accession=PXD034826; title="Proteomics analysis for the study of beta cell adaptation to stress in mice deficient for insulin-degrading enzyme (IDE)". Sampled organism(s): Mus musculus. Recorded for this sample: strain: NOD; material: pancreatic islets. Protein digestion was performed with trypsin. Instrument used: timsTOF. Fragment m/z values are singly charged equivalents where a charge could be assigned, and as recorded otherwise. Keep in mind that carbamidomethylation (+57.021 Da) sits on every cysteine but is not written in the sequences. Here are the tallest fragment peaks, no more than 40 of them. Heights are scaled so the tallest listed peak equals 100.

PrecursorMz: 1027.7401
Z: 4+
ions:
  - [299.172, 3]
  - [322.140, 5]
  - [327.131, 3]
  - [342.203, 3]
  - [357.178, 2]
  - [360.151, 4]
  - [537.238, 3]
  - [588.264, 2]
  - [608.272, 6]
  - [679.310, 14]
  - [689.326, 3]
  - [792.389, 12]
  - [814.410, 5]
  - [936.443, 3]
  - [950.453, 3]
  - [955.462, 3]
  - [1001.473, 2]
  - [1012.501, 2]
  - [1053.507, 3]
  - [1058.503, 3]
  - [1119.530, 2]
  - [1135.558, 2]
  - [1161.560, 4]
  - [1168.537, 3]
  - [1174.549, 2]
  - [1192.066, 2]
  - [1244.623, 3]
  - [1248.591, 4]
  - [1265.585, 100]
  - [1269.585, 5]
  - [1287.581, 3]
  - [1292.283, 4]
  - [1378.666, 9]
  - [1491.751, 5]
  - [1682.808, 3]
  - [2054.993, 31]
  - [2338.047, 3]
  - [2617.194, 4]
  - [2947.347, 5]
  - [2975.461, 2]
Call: AYSGSQIDILIDQGKDDEFLSNGQLLPDNFIAACTEK with a sodium ion in place of a proton (+21.982 Da) (unlocalised) [0.40]; alternatively none of these [0.60]
Observed mass: 4106.931 Da
Fragment matches:
mz,ion
537.238,y4
608.272,y5
679.310,y6
792.389,y7
1053.507,y9
1168.537,y10
1265.585,y11
1378.666,y12
1491.751,y13
2947.347,y26
1058.503,y28+++
322.140,b3
2617.194,b24
689.326,b7-H2O
299.172,internal GQL
327.131,internal PDN
342.203,internal IDI
357.178,internal QID
360.151,internal SGSQ